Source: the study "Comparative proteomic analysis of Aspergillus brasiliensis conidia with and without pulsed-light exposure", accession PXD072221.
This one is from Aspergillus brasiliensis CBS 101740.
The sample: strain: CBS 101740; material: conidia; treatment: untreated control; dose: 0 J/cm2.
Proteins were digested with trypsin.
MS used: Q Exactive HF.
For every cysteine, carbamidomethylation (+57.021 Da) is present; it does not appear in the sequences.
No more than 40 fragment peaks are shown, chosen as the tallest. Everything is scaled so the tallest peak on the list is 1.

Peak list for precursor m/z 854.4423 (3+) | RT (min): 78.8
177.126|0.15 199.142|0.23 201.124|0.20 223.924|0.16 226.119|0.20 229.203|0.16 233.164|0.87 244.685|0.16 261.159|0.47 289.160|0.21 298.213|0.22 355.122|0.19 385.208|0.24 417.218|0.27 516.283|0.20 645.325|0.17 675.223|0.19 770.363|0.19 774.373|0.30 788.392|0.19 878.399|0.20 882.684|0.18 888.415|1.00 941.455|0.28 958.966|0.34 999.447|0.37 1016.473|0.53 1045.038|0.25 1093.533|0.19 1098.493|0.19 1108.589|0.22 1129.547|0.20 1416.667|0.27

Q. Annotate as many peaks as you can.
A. 289.160 = y(2), 417.218 = y(3), 516.283 = y(4), 645.325 = y(5), 774.373 = y(6), 888.415 = y(7), 1016.473 = y(8), 1129.547 = y(9), 1416.667 = y(12), 958.966 = y(16)(2+), 261.159 = b(2), 999.447 = y(8)-17, 233.164 = a(2), 226.119 = int. PQ, 385.208 = int. VGID

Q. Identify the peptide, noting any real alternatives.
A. FIVGIDPQKFTDALQNEEVQNR
Confidence: 99%
Runners-up: -

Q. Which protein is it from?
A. alpha,alpha-trehalose-phosphate synthase (UDP-forming) (ASPBRDRAFT_36148, A0A1L9UZJ7), residues 236 to 257.